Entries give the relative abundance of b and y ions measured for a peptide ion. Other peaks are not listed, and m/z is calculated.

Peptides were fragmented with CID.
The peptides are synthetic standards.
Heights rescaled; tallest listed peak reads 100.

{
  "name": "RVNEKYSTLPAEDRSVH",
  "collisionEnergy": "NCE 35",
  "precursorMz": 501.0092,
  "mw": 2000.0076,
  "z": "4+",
  "peak_list": {"156.077": [11, "y1"],"250.135": [9, "b4^2"],"256.177": [3, "b2"],"304.151": [1, "y8^3"],"307.156": [37, "y5^2"],"314.182": [2, "b5^2"],"342.177": [3, "y3"],"364.533": [1, "b9^3"],"370.220": [17, "b3"],"371.678": [4, "y6^2"],"395.714": [30, "b6^2"],"396.884": [3, "b10^3"],"404.539": [2, "y11^3"],"407.196": [2, "y7^2"],"420.563": [1, "b11^3"],"439.230": [5, "b7^2"],"455.723": [100, "y8^2"],"458.893": [5, "y12^3"],"463.577": [1, "b12^3"],"489.754": [8, "b8^2"],"512.265": [14, "y9^2"],"546.296": [6, "b9^2"],"553.953": [5, "b14^3"],"562.788": [22, "y10^2"],"582.964": [8, "b15^3"],"594.822": [2, "b10^2"],"606.304": [49, "y11^2"],"613.305": [5, "y5"],"615.643": [1, "y16^3"],"615.987": [52, "b16^3"],"627.357": [38, "b5"],"630.341": [2, "b11^2"],"687.836": [46, "y12^2"],"694.862": [7, "b12^2"],"742.348": [5, "y6"],"752.376": [6, "b13^2"],"790.421": [2, "b6"],"813.385": [4, "y7"],"873.942": [2, "b15^2"],"910.438": [24, "y8"],"1091.584": [2, "b9"]}
}

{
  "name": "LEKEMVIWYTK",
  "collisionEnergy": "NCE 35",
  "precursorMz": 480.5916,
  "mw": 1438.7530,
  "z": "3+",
  "peak_list": {"243.134": [5, "b2"],"248.160": [3, "y2"],"299.155": [10, "y4^2"],"316.160": [3, "b5^2"],"355.697": [33, "y5^2"],"365.694": [24, "b6^2"],"371.229": [2, "b3"],"405.231": [4, "y6^2"],"411.224": [24, "y3"],"422.236": [25, "b7^2"],"470.752": [2, "y7^2"],"500.271": [3, "b4"],"515.276": [7, "b8^2"],"596.807": [3, "b9^2"],"597.303": [100, "y4"],"599.320": [19, "y9^2"],"631.312": [9, "b5"],"647.331": [4, "b10^2"],"663.842": [16, "y10^2"],"710.387": [53, "y5"],"730.380": [49, "b6"],"809.456": [4, "y6"],"843.464": [10, "b7"]}
}

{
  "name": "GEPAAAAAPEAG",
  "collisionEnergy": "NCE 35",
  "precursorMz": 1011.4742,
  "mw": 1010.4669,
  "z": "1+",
  "peak_list": {"373.172": [5, "y4"],"426.198": [2, "b5"],"444.209": [6, "y5"],"497.235": [4, "b6"],"515.246": [2, "y6"],"568.273": [12, "b7"],"586.283": [2, "y7"],"639.310": [100, "b8"],"657.320": [2, "y8"],"736.362": [2, "b9"],"825.410": [19, "y10"],"865.405": [12, "b10"],"936.442": [42, "b11"]}
}